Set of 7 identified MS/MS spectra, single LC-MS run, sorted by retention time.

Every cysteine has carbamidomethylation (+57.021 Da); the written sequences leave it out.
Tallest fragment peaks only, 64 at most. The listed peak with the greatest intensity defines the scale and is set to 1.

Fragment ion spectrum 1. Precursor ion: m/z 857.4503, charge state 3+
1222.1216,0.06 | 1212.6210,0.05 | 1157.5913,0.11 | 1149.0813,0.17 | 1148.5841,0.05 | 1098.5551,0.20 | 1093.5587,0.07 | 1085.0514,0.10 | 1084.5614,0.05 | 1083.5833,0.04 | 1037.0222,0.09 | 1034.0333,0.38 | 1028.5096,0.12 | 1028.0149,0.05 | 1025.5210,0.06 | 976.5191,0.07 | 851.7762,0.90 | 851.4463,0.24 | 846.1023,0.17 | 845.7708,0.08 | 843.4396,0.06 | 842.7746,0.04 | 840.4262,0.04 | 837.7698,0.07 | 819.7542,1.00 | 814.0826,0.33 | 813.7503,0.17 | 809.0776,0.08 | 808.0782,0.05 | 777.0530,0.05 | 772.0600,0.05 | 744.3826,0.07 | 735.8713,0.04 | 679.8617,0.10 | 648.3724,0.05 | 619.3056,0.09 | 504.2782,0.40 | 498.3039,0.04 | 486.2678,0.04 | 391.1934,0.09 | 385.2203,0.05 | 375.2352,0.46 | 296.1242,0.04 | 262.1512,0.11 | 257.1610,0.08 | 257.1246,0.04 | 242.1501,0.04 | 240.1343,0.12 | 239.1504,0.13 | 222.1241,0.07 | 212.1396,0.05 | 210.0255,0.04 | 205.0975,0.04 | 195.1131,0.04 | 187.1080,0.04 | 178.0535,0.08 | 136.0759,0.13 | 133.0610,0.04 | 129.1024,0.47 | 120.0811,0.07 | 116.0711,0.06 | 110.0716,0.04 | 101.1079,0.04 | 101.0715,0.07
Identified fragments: 375.2352 y3 +SRL, 504.2782 y4 +E, 619.3056 y5 +D, 679.8617 y11(2+), 744.3826 y12(2+) +E, 1037.0222 y17(2+), 1093.5587 y18(2+) +L, 1157.5913 y19(2+) +Q, 772.0600 y19(3+), 257.1610 b2 +KQ, 385.2203 b3 +Q, 498.3039 b4 +L, 1083.5833 b9, 1212.6210 b10 +E, 976.5191 b16(2+), 1034.0333 b17(2+) +D, 1098.5551 b18(2+) +E, 486.2678 y4-H2O, 735.8713 y12-NH3(2+), 1028.0149 y17-H2O(2+), 1028.5096 y17-NH3(2+), 1084.5614 y18-H2O(2+), 1085.0514 y18-NH3(2+), 1148.5841 y19-H2O(2+), 1149.0813 y19-NH3(2+), 239.1504 b2-H2O, 240.1343 b2-NH3, 120.0811 b2-H2O(2+), 1025.5210 b17-NH3(2+), 101.1079 a1, 851.4463 precursor-H2O(3+), 851.7762 precursor-NH3(3+), 242.1501 internal QL, 257.1246 internal QQ, 101.0715 imm(Q)
Suggested sequence: KQQLSQQLEEARRNLEDESRL
ID confidence: 90%
Close rivals: none close
Formula: C105H180N36O39; Mass error: +3.2 ppm; Explained intensity: 57%; Bond coverage: 8 of 20

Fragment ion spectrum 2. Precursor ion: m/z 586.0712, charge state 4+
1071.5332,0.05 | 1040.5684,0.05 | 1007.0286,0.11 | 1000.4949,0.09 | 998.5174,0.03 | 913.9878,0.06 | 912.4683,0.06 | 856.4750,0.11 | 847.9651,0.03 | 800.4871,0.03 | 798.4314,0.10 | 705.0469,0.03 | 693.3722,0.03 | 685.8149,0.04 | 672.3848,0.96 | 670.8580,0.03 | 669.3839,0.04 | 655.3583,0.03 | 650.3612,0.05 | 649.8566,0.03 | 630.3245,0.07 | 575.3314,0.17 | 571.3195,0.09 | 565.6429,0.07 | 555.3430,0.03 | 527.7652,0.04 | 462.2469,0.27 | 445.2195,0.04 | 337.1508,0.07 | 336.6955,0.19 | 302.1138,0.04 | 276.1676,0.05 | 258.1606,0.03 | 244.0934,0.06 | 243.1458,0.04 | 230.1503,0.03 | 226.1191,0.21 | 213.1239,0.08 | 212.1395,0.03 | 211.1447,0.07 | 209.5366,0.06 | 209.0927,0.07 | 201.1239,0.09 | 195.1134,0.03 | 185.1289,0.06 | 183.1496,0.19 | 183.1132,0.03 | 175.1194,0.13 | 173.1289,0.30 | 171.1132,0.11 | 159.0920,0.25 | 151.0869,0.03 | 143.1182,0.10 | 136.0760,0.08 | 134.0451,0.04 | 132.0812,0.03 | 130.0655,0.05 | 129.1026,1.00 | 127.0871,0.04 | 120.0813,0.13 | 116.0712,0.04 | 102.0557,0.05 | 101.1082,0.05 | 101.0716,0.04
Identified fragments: 175.1194 y1 +R, 276.1676 y2 +T, 462.2469 y3 +W, 575.3314 y4 +I, 672.3848 y5 +P, 336.6955 y5(2+), 800.4871 y6 +K, 856.4750 y13(2+), 571.3195 y13(3+), 913.9878 y14(2+) +D, 1007.0286 y15(2+) +W, 230.1503 b2 +KT, 630.3245 b5 +VWD, 649.8566 b10(2+), 445.2195 y3-NH3, 655.3583 y5-NH3, 847.9651 y13-NH3(2+), 998.5174 y15-NH3(2+), 212.1395 b2-H2O, 213.1239 b2-NH3, 101.1082 a1, 173.1289 internal TV-CO, 183.1132 internal TV-H2O, 183.1496 internal PI-CO, 201.1239 internal TV, 211.1447 internal PI, 243.1458 internal NK, 244.0934 internal NE, 302.1138 internal WD, 555.3430 internal WRLV, 102.0557 imm(E), 159.0920 imm(W)
Suggested sequence: KTVWDWRLVNENKPIWTR
ID confidence: 99%
Close rivals: none close
Formula: C109H165N31O27; Mass error: +2.8 ppm; Explained intensity: 57%; Bond coverage: 11 of 17

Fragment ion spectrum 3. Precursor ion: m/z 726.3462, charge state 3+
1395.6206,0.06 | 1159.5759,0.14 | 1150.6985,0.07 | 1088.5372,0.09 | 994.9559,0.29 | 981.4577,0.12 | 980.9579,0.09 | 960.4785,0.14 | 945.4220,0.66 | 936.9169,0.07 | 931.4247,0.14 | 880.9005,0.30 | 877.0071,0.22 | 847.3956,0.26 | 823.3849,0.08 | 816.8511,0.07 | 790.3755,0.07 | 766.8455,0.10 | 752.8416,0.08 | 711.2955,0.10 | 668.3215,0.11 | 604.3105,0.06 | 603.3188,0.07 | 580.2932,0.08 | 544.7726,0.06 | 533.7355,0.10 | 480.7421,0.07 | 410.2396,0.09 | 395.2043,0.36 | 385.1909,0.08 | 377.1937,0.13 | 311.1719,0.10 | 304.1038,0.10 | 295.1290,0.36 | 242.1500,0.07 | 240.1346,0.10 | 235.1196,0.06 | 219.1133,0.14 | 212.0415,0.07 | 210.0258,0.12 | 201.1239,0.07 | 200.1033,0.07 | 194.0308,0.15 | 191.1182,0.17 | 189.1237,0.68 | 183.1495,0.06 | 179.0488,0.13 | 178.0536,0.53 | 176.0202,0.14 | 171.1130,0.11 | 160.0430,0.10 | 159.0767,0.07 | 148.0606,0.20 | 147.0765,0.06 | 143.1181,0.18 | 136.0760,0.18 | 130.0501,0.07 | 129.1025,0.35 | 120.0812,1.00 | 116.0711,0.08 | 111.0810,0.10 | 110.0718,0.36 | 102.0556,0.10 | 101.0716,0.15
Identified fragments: 189.1237 y2 +LG, 395.2043 b3 +KEH, 533.7355 b9(2+), 1395.6206 b12 +ITD, 766.8455 b13(2+) +H, 823.3849 b14(2+) +L, 880.9005 b15(2+) +D, 945.4220 b16(2+) +E, 994.9559 b17(2+) +V, 171.1130 y2-H2O, 240.1346 b2-H2O, 377.1937 b3-H2O, 936.9169 b16-NH3(2+), 102.0556 imm(E), 110.0718 imm(H)
Suggested sequence: KEHPEEMNAITDHLDEVLG
ID confidence: 90%
Close rivals: none close
Formula: C92H145N25O34S; Mass error: +2.8 ppm; Explained intensity: 33%; Bond coverage: 8 of 18

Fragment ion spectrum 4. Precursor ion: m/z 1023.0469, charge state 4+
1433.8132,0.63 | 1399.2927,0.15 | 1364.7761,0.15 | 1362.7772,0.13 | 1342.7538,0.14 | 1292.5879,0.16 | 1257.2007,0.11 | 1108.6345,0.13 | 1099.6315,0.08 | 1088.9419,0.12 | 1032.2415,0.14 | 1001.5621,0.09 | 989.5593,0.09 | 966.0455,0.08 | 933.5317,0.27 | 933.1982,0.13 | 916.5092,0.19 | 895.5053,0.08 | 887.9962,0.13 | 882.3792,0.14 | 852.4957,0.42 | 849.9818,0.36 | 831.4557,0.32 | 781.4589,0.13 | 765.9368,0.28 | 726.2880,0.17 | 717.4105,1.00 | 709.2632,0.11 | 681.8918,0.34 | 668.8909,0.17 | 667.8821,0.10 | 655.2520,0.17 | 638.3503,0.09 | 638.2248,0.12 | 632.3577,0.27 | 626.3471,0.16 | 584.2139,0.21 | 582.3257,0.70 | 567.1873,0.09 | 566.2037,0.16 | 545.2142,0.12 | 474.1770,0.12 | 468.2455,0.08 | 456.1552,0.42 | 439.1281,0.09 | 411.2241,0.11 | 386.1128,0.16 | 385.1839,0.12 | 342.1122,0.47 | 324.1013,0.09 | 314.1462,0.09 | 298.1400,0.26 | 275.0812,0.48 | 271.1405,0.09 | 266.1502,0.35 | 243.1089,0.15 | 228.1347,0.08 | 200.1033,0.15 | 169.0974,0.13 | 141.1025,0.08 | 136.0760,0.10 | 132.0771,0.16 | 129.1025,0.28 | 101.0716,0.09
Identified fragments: 342.1122 y2 +CY, 456.1552 y3 +N, 584.2139 y4 +Q, 655.2520 y5 +A, 726.2880 y6 +A, 882.3792 y8 +GV, 1292.5879 y12, 582.3257 b6, 632.3577 b12(2+), 1362.7772 b13 +V, 681.8918 b13(2+), 1433.8132 b14 +A, 717.4105 b14(2+), 765.9368 b15(2+) +P, 849.9818 b17(2+) +PA, 1342.7538 b26(2+), 895.5053 b26(3+), 1399.2927 b27(2+) +L, 933.1982 b27(3+), 1032.2415 b30(3+) +PAE, 1088.9419 b32(3+) +IG, 324.1013 y2-H2O, 439.1281 y3-NH3, 566.2037 y4-H2O, 567.1873 y4-NH3, 638.2248 y5-NH3, 709.2632 y6-NH3, 169.0974 b4-NH3(2+), 200.1033 internal AQ, 228.1347 internal GVA, 243.1089 internal QN, 266.1502 internal APP, 271.1405 internal AAQ, 275.0812 internal NC, 298.1400 internal PAE, 314.1462 internal AQN, 385.1839 internal AAQN, 411.2241 internal LPAE, 468.2455 internal PAEIG, 474.1770 internal AQNC, 101.0716 imm(Q), 136.0760 imm(Y), 933.5317 b27(3+)+i
Suggested sequence: KAGPLDPRTEVVVAPPAPYLASVRAQLPAEIGVAAQNCY
ID confidence: 90%
Close rivals: none close
Formula: C183H294N50O54S; Mass error: +1.7 ppm; Explained intensity: 75%; Bond coverage: 16 of 38

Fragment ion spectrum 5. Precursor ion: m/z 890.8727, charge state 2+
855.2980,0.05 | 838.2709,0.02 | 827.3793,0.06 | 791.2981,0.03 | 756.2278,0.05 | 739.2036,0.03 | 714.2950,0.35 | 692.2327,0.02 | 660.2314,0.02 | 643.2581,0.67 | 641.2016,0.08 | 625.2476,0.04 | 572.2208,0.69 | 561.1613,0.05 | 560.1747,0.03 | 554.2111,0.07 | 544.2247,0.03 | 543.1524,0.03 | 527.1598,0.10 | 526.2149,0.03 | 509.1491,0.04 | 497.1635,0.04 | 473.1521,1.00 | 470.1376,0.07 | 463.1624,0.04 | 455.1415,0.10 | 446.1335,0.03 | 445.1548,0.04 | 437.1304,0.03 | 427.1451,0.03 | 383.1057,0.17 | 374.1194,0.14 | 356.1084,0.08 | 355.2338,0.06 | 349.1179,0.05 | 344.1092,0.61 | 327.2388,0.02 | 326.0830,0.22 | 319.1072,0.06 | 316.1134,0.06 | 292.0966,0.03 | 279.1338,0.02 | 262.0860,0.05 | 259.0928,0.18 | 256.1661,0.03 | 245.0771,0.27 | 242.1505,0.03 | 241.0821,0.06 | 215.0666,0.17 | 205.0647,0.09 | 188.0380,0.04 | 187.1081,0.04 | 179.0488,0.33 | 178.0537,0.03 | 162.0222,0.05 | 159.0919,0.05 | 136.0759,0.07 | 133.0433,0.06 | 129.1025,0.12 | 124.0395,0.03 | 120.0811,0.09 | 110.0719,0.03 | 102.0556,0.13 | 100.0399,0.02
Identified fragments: 179.0488 y1 +C, 326.0830 y2 +M[+15.9949], 383.1057 y3 +G, 470.1376 y4 +S, 527.1598 y5 +G, 641.2016 y6 +N, 756.2278 y7 +D, 855.2980 y8 +V, 100.0399 b1 +[+42.0106]-G, 215.0666 b2 +D, 344.1092 b3 +E, 473.1521 b4 +E, 572.2208 b5 +V, 643.2581 b6 +A, 714.2950 b7 +A, 827.3793 b8 +L, 262.0860 y2-CH4SO, 319.1072 y3-CH4SO, 463.1624 y5-CH4SO, 509.1491 y5-H2O, 692.2327 y7-CH4SO, 739.2036 y7-NH3, 791.2981 y8-CH4SO, 838.2709 y8-NH3, 455.1415 b4-H2O, 554.2111 b5-H2O, 625.2476 b6-H2O, 316.1134 a3, 445.1548 a4, 544.2247 a5, 205.0647 internal GM[+15.9949], 241.0821 internal EE-H2O, 242.1505 internal VAA, 245.0771 internal DE, 256.1661 internal AAL, 259.0928 internal EE, 292.0966 internal SGM[+15.9949], 349.1179 internal GSGM[+15.9949], 355.2338 internal VAAL, 356.1084 internal DEE-H2O, 374.1194 internal DEE, 102.0556 imm(E), 133.0433 imm(C(cam))
Suggested sequence: [+42.0106]-GDEEVAALVVDNGSGM[+15.9949]C
ID confidence: 99%
Close rivals: none close
Formula: C70H113N19O31S2; Mass error: +1.0 ppm; Explained intensity: 88%; Bond coverage: 16 of 16

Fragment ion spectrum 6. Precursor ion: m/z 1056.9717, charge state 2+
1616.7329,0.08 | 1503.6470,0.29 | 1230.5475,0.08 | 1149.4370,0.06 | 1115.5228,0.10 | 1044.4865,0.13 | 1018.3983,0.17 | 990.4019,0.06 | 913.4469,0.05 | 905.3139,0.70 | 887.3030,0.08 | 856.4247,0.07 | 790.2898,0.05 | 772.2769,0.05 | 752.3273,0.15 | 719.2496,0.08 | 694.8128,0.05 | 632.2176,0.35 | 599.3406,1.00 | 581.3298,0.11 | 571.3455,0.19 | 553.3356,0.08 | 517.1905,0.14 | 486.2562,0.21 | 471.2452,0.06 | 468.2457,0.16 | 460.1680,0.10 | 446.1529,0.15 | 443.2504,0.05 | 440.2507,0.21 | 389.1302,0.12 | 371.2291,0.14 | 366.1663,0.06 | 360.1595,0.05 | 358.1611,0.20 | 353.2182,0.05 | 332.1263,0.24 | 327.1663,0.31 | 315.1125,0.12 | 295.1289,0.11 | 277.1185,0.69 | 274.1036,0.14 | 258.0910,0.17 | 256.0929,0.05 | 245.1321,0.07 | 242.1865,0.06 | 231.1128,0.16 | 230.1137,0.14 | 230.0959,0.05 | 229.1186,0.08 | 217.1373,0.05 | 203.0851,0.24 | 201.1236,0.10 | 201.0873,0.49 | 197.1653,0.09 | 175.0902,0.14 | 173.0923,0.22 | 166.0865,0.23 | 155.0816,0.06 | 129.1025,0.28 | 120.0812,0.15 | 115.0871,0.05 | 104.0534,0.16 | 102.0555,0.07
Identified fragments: 166.0865 y1 +F, 295.1289 y2 +E, 366.1663 y3 +A, 242.1865 b2 +KL, 371.2291 b3 +E, 486.2562 b4 +D, 599.3406 b5 +I, 856.4247 b7 +PC, 913.4469 b8 +G, 1044.4865 b9 +M, 1115.5228 b10 +A, 1230.5475 b11 +D, 694.8128 b13(2+) +SA, 1503.6470 b14 +D, 752.3273 b14(2+), 1616.7329 b15 +I, 277.1185 y2-H2O, 353.2182 b3-H2O, 468.2457 b4-H2O, 581.3298 b5-H2O, 571.3455 a5, 256.0929 internal ADS-H2O, 274.1036 internal ADS, 315.1125 internal PCG, 332.1263 internal MAE, 358.1611 internal LED, 360.1595 internal DIM, 389.1302 internal DSAD, 446.1529 internal PCGM, 471.2452 internal LEDI, 517.1905 internal PCGMA, 632.2176 internal PCGMAD, 102.0555 imm(E), 104.0534 imm(M), 120.0812 imm(F)
Suggested sequence: KLEDIPCGMADSADIMAEF
ID confidence: 99%
Close rivals: none close
Formula: C89H141N21O32S3; Mass error: +3.5 ppm; Explained intensity: 58%; Bond coverage: 15 of 18

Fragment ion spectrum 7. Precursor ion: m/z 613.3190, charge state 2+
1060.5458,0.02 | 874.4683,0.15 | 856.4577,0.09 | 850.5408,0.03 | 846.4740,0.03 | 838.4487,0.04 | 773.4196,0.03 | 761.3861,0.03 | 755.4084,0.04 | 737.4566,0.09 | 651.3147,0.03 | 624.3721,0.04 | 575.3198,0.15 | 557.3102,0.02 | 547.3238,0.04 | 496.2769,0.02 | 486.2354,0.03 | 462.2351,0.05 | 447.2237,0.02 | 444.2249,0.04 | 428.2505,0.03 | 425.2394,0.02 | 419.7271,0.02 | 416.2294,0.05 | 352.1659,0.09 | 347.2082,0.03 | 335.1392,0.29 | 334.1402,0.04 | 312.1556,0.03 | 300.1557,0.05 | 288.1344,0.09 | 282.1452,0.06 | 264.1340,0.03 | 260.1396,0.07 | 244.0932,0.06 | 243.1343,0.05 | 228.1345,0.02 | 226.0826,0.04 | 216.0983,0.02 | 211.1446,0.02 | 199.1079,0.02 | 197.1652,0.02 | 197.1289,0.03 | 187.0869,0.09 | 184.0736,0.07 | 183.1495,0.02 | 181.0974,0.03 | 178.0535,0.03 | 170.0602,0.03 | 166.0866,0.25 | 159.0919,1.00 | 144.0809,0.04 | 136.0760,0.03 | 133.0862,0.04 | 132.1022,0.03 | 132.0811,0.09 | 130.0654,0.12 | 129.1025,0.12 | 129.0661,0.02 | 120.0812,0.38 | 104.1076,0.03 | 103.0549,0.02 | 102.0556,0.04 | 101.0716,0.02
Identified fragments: 166.0866 y1 +F, 352.1659 y2 +W, 651.3147 y5 +PTT, 347.2082 b3 +KAF, 462.2351 b4 +D, 575.3198 b5 +L, 773.4196 b7 +PT, 874.4683 b8 +T, 1060.5458 b9 +W, 444.2249 b4-H2O, 557.3102 b5-H2O, 755.4084 b7-H2O, 856.4577 b8-H2O, 547.3238 a5, 846.4740 a8, 181.0974 internal PT-H2O, 183.1495 internal LP-CO, 199.1079 internal PT, 211.1446 internal LP, 260.1396 internal TW-CO, 282.1452 internal PTT-H2O, 288.1344 internal TW, 300.1557 internal PTT, 334.1402 internal AFD, 447.2237 internal AFDL, 486.2354 internal PTTW, 120.0812 imm(F), 159.0919 imm(W)
Suggested sequence: KAFDLPTTWF
ID confidence: 99%
Close rivals: none close
Formula: C61H84N12O15; Mass error: +4.5 ppm; Explained intensity: 62%; Bond coverage: 6 of 9

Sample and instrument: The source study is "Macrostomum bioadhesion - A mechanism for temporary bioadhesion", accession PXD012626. Sampled organism(s): Macrostomum lignano. Recorded for this sample: strain: DV1; material: tail tissue; extract: deglycosylated. Digestion protease: Lys-N. MS2 spectra: HCD, acquired on Q Exactive.